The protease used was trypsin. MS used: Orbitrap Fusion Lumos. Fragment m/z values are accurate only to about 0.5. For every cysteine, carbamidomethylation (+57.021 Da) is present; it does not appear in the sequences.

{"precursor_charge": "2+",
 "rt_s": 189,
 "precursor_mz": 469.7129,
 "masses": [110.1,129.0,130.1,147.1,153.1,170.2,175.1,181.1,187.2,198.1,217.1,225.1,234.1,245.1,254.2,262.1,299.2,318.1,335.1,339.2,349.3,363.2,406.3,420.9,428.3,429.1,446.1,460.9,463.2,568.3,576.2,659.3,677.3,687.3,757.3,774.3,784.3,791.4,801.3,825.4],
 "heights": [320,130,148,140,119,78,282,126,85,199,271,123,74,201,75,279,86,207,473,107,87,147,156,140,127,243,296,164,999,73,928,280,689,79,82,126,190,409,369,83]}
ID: M[Oxidation]NTIQCR
How sure: 99%
Elemental formula: C35H63N13O13S2
Calculated mass: 937.4110 Da
Mass error: +0.3 ppm
Share of listed intensity explained: 62%
Cleavages seen: 5 of 6
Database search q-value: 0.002
Residues whose order the peaks leave open: Q5-C6
Ion assignments:
- 175.1: y1+
- 234.1: a2+
- 245.1: b2-NH3+
- 262.1: b2+
- 318.1: y2-NH3+
- 335.1: y2+ or a3+
- 339.2: y5++
- 363.2: b3+
- 446.1: y3-NH3+
- 460.9: parent-H2O++
- 463.2: y3+
- 576.2: y4+
- 659.3: y5-H2O+
- 677.3: y5+
- 774.3: y6-NH3+
- 791.4: y6+